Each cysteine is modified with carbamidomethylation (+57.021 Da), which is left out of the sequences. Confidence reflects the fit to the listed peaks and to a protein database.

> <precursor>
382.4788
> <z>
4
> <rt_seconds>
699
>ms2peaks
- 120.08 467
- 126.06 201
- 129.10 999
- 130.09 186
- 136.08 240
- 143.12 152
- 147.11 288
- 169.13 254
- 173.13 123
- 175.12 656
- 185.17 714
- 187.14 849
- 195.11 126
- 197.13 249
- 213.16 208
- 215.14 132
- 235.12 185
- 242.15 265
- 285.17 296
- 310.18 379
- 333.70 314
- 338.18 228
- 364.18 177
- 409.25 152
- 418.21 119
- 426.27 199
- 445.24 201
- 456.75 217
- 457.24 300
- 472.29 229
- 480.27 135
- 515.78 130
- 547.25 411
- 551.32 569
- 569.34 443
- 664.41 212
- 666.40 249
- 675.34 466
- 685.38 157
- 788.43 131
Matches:
1. KTPVIVTLKENER: very high
Chemical formula: C67H119N19O21
Theoretical neutral mass: 1525.8828 Da
Error: +2.2 ppm
Intensity explained: 29%
Bond coverage: 7 of 12
Protein match: Hypoxia up-regulated protein 1 (HYOU1, Q9Y4L1)
Location: 67-79
Protein's organism: Homo sapiens
Precursor neutral mass: 1525.886 Da
Assigned peaks: y1 (175.12), b3-NH3 (310.18), y5 2+ (338.18), b4-NH3 (409.25), y3 (418.21), b4 (426.27), y7 2+ (445.24), y4 (547.25), y9 2+ (551.32), y5 (675.34), y6 (788.43)

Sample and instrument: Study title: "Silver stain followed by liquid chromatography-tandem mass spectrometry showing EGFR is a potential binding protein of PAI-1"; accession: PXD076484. This sample is of Homo sapiens origin. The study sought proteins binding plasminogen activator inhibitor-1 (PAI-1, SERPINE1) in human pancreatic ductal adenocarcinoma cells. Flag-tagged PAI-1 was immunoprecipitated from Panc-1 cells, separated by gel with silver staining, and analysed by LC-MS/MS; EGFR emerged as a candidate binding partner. For digestion, trypsin was used. Spectra were recorded on Q Exactive Plus using HCD fragmentation.